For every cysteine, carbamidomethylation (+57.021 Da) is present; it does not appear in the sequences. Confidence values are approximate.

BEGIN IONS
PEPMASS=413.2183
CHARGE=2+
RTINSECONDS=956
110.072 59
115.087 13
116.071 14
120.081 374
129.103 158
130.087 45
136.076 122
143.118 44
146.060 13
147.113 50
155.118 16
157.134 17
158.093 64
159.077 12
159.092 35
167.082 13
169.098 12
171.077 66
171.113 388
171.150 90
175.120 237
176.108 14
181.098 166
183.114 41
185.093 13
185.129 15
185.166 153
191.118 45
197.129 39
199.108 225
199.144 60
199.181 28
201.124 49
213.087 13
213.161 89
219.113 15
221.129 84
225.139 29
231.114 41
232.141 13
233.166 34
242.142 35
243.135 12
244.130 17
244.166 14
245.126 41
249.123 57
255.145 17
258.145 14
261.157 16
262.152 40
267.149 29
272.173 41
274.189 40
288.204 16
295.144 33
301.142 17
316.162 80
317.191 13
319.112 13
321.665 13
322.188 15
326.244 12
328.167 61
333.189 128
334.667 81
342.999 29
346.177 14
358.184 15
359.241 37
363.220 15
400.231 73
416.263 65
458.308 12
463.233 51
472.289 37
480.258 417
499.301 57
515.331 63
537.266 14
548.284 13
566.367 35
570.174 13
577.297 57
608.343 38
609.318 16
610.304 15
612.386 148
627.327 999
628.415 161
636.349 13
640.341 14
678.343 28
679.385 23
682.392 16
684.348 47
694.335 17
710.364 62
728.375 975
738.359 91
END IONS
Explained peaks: 627.327 [y5+]; 728.375 [y6+]; 480.258 [y4+]; 171.113 [a2+]; 120.081 [imm(F)]; 175.120 [y1+]; 199.108 [b2+]; 181.098 [b2-H2O+]; 333.189 [y3+]; 221.129 [internal-TF-CO]; 316.162 [y3-NH3+]; 158.093 [y1-NH3+]; 710.364 [y6-H2O+]; 328.167 [b3-H2O+]; 249.123 [internal-TF]; 463.233 [y4-NH3+]; 191.118 [internal-FA-CO]; 231.114 [internal-TF-H2O]; 245.126 [y2-NH3+]; 262.152 [y2+]; 295.144 [internal-FF]; 267.149 [internal-FF-CO]; 609.318 [y5-H2O+]; 610.304 [y5-NH3+]; 219.113 [internal-FA]; 346.177 [b3+]; 159.077 [internal-AS]
Assignment: PTFFASR
Estimated confidence: 99%
PTMs: none
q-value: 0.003
Measured neutral mass: 824.422 Da
Stretches of unproven order: none

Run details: Proteins were proteolysed with trypsin. The fragmentation method was HCD, and the measurements were made on Orbitrap Fusion Lumos.